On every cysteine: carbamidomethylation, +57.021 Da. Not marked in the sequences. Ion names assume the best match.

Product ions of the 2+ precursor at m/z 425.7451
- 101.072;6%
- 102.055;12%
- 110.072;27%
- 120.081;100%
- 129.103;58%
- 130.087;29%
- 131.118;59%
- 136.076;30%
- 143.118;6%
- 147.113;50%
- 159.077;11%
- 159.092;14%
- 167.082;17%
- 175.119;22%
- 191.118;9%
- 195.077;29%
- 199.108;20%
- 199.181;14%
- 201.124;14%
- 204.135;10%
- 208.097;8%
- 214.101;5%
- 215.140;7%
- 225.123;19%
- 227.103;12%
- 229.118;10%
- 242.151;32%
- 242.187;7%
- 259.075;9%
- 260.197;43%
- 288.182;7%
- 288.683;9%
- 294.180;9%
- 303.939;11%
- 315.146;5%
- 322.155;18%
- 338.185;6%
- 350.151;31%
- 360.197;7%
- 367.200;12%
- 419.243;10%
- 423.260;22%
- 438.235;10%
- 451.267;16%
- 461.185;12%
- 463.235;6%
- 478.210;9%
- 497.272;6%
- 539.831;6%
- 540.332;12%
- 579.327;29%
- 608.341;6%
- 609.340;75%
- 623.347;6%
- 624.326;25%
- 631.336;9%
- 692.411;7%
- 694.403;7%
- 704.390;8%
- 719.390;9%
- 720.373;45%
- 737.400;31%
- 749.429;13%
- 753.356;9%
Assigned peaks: 147.113 = y1, 260.197 = y2, 609.340 = y5, 737.400 = y6, 242.151 = b2, 704.390 = b6, 129.103 = y1-H2O, 130.087 = y1-NH3, 242.187 = y2-H2O, 720.373 = y6-NH3, 225.123 = b2-NH3, 463.235 = internal-MAFL, 478.210 = internal-QMAF, 101.072 = imm Q, 120.081 = imm F
Peptide matches:
1. IQMAFLK: 0.45
2. QIMAFLK: 0.30
Observed mass: 849.476 Da

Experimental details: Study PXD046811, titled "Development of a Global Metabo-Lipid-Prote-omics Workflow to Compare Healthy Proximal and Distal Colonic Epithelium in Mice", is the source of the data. This one is from Mus musculus. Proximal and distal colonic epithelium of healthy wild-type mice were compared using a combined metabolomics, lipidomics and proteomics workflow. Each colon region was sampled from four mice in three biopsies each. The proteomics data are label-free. The protease used was trypsin. MS/MS on Q Exactive HF-X, fragmentation by HCD.